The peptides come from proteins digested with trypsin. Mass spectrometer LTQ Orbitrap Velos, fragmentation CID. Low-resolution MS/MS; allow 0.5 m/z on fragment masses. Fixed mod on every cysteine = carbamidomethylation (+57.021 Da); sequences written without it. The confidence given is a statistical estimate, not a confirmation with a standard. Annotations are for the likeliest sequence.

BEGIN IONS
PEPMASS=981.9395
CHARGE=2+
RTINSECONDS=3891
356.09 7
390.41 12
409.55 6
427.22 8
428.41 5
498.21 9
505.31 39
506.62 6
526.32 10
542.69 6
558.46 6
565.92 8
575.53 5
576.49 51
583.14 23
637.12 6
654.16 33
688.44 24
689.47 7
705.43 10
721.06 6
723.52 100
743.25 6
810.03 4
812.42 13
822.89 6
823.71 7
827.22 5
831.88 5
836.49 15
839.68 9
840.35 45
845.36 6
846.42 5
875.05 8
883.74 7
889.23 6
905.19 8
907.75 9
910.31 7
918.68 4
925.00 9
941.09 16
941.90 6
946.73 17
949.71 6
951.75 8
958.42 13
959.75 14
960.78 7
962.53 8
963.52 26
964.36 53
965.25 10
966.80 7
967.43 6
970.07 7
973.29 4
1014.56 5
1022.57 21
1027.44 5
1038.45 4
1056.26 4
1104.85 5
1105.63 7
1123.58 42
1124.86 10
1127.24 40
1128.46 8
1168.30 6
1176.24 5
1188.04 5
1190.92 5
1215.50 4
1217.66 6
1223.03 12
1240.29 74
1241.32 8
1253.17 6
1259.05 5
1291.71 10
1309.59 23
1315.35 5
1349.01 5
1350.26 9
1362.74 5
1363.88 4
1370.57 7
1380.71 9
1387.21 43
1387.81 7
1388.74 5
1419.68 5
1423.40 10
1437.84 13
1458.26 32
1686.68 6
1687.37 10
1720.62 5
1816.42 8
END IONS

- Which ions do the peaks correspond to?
  723.52	y6
1240.29	b11
576.49	y5
840.35	b7
1123.58	y10
1127.24	b10
505.31	y4
654.16	b6
1309.59	y11
583.14	b5
1022.57	y9
836.49	y7
812.42	a7 or y14^2
1437.84	y13
390.41	y3
705.43	y6-H2O
526.32	b4
1291.71	y11-H2O
498.21	a4
1380.71	y12
907.75	y8
1241.32	b11 isotope
1105.63	y10-H2O
1387.81	b12
1370.57	b12-NH3
637.12	b6-NH3
1362.74	y12-H2O
1419.68	y13-H2O
1388.74	b12 isotope
1038.45	b9-H2O
1363.88	y12-H2O isotope
1056.26	b9

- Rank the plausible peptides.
  (pyro)-QNNWGAWTDALFADNTR
Chance of being right: 0.99
Close rivals: n/a

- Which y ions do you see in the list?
  y3, y4, y5, y6, y7, y8, y9, y10, y11, y12 and y13.

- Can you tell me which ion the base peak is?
  mz=723.52; ion=y6; description=the last 6 residues (FADNTR), charge 1+

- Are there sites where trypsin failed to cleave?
  Count: 0.